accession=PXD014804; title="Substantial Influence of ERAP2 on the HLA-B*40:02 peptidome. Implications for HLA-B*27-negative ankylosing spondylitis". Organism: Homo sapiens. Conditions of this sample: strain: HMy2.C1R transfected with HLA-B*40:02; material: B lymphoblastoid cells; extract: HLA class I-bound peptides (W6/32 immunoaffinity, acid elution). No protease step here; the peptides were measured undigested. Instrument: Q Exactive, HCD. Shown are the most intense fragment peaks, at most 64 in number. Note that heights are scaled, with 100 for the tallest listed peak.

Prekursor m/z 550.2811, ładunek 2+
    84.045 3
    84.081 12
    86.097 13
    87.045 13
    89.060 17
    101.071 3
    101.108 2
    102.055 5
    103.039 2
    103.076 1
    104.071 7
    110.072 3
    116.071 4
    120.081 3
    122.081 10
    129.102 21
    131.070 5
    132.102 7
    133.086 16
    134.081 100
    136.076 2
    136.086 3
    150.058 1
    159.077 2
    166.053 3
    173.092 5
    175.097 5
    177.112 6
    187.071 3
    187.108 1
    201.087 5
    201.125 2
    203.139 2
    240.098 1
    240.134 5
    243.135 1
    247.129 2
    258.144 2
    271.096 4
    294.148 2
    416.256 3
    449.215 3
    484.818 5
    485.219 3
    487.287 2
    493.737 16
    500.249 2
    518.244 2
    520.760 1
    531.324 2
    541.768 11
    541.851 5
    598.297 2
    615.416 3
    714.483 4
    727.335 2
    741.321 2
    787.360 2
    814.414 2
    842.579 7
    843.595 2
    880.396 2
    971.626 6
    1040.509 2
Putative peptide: REYYERAL
How sure: 0.90
Chemical formula: C49H74N14O15
Calculated monoisotopic mass: 1098.5458 Da
Mass error: +1.7 ppm
Measured neutral mass: 1098.548 Da
What each peak is:
    84.045 3 [imm. E-H2O]
    84.081 12 [?]
    86.097 13 [imm. L/I]
    87.045 13 [?]
    89.060 17 [?]
    101.071 3 [?]
    101.108 2 [?]
    102.055 5 [imm. E]
    103.039 2 [?]
    103.076 1 [?]
    104.071 7 [?]
    110.072 3 [?]
    116.071 4 [?]
    120.081 3 [?]
    122.081 10 [?]
    129.102 21 [?]
    131.070 5 [?]
    132.102 7 [y1]
    133.086 16 [?]
    134.081 100 [?]
    136.076 2 [imm. Y]
    136.086 3 [?]
    150.058 1 [?]
    159.077 2 [?]
    166.053 3 [?]
    173.092 5 [?]
    175.097 5 [?]
    177.112 6 [?]
    187.071 3 [?]
    187.108 1 [?]
    201.087 5 [?]
    201.125 2 [?]
    203.139 2 [y2]
    240.098 1 [?]
    240.134 5 [?]
    243.135 1 [?]
    247.129 2 [?]
    258.144 2 [?]
    271.096 4 [?]
    294.148 2 [?]
    416.256 3 [?]
    449.215 3 [b3]
    484.818 5 [?]
    485.219 3 [?]
    487.287 2 [?]
    493.737 16 [?]
    500.249 2 [?]
    518.244 2 [?]
    520.760 1 [?]
    531.324 2 [?]
    541.768 11 [precursor-NH3^2]
    541.851 5 [?]
    598.297 2 [?]
    615.416 3 [?]
    714.483 4 [?]
    727.335 2 [?]
    741.321 2 [b5]
    787.360 2 [?]
    814.414 2 [y6]
    842.579 7 [?]
    843.595 2 [?]
    880.396 2 [b6-NH3]
    971.626 6 [?]
    1040.509 2 [?]